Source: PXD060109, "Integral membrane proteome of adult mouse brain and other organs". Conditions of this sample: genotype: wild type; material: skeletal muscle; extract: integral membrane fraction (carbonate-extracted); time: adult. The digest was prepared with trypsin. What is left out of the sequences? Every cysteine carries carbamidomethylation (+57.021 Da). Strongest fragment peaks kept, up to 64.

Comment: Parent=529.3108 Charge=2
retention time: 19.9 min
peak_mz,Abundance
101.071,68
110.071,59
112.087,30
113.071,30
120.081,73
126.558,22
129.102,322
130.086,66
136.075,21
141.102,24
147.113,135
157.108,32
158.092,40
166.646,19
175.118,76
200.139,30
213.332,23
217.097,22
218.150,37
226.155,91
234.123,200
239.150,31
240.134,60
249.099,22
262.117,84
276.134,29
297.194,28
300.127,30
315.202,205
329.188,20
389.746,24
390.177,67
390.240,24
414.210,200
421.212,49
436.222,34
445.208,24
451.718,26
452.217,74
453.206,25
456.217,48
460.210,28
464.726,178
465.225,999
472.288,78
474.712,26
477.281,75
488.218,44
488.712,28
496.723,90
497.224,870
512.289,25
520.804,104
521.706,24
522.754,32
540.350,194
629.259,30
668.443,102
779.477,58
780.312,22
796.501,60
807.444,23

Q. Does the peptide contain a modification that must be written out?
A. No, there is none to report.

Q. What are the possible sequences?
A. NFQKPKPAK (0.99)

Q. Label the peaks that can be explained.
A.
101.071  Q immonium
120.081  F immonium
129.102  y1-H2O
130.086  y1-NH3
147.113  y1
200.139  y2-H2O
218.150  y2
234.123  a2
262.117  b2
297.194  y3-H2O
315.202  y3
390.177  b3
390.240  y7-NH3^2
472.288  y8^2
540.350  y5
668.443  y6
779.477  y7-NH3
796.501  y7

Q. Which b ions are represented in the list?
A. b2 and b3.

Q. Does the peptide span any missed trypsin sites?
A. Count: 0.

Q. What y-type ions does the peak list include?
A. y1, y2, y3, y5, y6, y7 and y8.

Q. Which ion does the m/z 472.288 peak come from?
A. The m/z 472.288 peak is y8^2, meaning the last 8 residues (FQKPKPAK), charge 2+.